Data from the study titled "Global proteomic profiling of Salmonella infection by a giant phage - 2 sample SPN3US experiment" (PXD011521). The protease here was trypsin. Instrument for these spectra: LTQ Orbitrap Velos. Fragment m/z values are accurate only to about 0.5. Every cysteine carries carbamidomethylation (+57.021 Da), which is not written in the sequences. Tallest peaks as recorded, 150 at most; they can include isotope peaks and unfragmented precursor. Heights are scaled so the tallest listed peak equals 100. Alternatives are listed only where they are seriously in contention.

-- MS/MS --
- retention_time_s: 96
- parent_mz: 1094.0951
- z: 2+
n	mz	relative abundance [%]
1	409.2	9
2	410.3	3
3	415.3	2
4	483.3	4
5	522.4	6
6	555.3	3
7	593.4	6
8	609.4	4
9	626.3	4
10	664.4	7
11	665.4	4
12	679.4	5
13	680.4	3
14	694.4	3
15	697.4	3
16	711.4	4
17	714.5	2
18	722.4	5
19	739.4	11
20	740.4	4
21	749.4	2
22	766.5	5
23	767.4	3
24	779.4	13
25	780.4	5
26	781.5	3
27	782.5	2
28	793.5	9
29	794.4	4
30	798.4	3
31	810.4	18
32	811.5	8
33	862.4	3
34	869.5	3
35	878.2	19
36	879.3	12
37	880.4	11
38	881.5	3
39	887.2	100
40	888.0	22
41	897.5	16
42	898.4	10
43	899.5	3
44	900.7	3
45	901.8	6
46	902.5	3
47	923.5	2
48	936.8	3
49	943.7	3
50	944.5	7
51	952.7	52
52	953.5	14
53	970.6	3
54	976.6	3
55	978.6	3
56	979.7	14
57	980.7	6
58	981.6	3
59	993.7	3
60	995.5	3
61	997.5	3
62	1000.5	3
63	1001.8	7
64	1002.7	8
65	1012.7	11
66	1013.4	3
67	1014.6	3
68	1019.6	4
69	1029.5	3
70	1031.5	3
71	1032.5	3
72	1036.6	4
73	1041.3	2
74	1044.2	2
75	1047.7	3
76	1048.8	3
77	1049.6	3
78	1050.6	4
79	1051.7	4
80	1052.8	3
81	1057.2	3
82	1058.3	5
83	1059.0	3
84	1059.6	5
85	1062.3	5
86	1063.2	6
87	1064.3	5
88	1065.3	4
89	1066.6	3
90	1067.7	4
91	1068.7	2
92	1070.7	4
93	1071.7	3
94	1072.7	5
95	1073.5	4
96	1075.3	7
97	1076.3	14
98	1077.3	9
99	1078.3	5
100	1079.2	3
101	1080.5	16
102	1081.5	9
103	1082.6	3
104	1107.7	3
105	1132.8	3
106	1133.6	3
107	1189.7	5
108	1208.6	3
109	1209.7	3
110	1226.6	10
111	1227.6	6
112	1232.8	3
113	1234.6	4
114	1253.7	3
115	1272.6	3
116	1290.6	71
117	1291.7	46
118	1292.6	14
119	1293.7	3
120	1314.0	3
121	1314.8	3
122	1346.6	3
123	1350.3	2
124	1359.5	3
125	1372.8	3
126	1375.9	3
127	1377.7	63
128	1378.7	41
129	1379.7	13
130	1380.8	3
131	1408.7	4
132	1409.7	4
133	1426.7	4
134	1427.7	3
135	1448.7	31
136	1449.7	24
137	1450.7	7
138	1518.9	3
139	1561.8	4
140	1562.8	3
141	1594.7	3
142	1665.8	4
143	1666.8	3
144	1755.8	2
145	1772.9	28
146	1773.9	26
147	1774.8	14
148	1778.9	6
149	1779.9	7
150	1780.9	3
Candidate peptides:
#1 AIVMPNLASPITTVDAAIAYR, confident, 99%
Modified residues: none | Calculated monoisotopic mass: 2186.1769 Da | Precursor mass error: -0.6 ppm | Share of listed intensity explained: 58% | Backbone bonds with an ion: 13 of 20 | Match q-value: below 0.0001 | Neutral mass: 2186.176 Da
Marked peaks: 409.2 [y3], 410.3 [y3+i], 415.3 [b4], 522.4 [y4], 593.4 [y5], 626.3 [b6], 664.4 [y6], 665.4 [y6+i], 711.4 [a7], 722.4 [b7-NH3], 739.4 [b7], 740.4 [b7+i], 779.4 [y7], 780.4 [y7+i], 793.5 [b8-NH3], 794.4 [b8-NH3+i], 810.4 [b8], 811.5 [b8+i], 869.5 [a9], 887.2 [y17²⁺], 897.5 [b9], 898.4 [b9+i], 952.7 [y18²⁺], 1080.5 [y10], 1081.5 [y10+i], 1107.7 [b11], 1208.6 [b12], 1209.7 [b12+i], 1290.6 [y12], 1291.7 [y12+i], 1377.7 [y13], 1378.7 [y13+i], 1408.7 [b14], 1409.7 [b14+i], 1448.7 [y14], 1449.7 [y14+i], 1561.8 [y15], 1562.8 [y15+i], 1594.7 [b16], 1665.8 [b17], 1666.8 [b17+i], 1772.9 [y17], 1773.9 [y17+i], 1778.9 [b18], 1779.9 [b18+i]